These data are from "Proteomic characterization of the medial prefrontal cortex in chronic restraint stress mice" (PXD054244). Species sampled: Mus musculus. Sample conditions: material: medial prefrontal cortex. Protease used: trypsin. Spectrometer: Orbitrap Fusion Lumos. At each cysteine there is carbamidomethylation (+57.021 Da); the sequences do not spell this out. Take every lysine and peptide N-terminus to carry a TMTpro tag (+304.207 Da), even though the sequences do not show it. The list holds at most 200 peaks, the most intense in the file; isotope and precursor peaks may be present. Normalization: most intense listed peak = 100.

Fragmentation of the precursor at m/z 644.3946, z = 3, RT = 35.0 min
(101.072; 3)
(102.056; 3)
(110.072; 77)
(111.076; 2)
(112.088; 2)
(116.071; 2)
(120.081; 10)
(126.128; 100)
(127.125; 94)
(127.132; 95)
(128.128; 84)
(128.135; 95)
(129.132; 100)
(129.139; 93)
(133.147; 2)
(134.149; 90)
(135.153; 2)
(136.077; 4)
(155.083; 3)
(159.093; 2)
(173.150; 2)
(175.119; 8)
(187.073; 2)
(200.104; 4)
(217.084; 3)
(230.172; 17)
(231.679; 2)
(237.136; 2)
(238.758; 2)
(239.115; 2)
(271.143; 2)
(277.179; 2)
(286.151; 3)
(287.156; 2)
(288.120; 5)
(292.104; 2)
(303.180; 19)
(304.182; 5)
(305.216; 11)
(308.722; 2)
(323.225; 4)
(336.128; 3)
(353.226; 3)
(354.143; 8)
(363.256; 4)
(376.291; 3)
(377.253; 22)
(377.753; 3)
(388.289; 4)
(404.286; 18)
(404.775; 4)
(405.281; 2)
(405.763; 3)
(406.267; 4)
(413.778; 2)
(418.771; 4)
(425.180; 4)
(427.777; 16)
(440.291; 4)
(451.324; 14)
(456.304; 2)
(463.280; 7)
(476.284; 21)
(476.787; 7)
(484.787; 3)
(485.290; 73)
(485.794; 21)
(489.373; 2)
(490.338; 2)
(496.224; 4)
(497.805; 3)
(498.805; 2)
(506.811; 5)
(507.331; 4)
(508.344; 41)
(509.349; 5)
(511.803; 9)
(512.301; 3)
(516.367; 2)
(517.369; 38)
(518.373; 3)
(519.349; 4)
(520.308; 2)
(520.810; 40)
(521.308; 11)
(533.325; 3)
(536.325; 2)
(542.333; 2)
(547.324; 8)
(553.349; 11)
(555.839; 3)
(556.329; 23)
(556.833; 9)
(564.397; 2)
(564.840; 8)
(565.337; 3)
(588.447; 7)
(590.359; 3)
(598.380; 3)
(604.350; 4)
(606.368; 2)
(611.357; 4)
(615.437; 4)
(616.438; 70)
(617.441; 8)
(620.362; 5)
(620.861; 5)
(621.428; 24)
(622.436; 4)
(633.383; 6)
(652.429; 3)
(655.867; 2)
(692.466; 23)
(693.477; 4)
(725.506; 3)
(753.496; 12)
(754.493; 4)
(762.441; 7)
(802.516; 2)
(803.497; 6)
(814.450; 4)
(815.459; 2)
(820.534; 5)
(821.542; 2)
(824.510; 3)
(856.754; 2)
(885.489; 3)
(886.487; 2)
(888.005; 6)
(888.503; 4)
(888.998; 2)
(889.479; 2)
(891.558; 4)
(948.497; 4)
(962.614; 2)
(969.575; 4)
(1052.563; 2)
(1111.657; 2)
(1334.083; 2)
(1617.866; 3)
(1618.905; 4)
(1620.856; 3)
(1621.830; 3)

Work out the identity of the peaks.
451.32 y(1), 508.34 y(2), 621.43 y(3), 692.47 y(4), 820.53 y(5), 891.56 y(6), 404.29 b(1), 517.37 b(2), 616.44 b(3), 753.50 b(4), 377.25 b(4)^2, 427.78 b(5)^2, 969.58 b(6), 485.29 b(6)^2, 520.81 b(7)^2, 1111.66 b(8), 556.33 b(8)^2, 620.36 b(9)^2, 803.50 y(5)-NH3, 418.77 b(5)-H2O^2, 476.28 b(6)-H2O^2, 511.80 b(7)-H2O^2, 547.32 b(8)-H2O^2, 611.36 b(9)-H2O^2, 376.29 a(1), 489.37 a(2), 588.45 a(3), 725.51 a(4), 187.07 DA internal, 200.10 AQ internal, 217.08 TD internal, 237.14 VH internal, 239.12 HT internal, 271.14 AAQ internal, 288.12 TDA internal, 354.14 HTD internal, 425.18 HTDA internal, 101.07 Q immonium, 110.07 H immonium, 305.22 cleaved tag, 126.13 reporter, 127.13 reporter, 127.13 reporter, 128.13 reporter, 128.14 reporter, 129.13 reporter, 129.14 reporter, 133.15 reporter, 134.15 reporter, 135.15 reporter, 111.08 H immonium 13C, 377.75 b(4)^2 13C, 476.79 b(6)-H2O^2 13C, 485.79 b(6)^2 13C, 509.35 y(2) 13C, 512.30 b(7)-H2O^2 13C, 518.37 b(2) 13C, 521.31 b(7)^2 13C, 556.83 b(8)^2 13C, 617.44 b(3) 13C, 620.86 b(9)^2 13C, 622.44 y(3) 13C, 754.49 b(4) 13C, 821.54 y(5) 13C

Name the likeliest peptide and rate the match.
VLVHTDAAQALGK, 0.99

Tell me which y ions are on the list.
y1, y2, y3, y4, y5 and y6.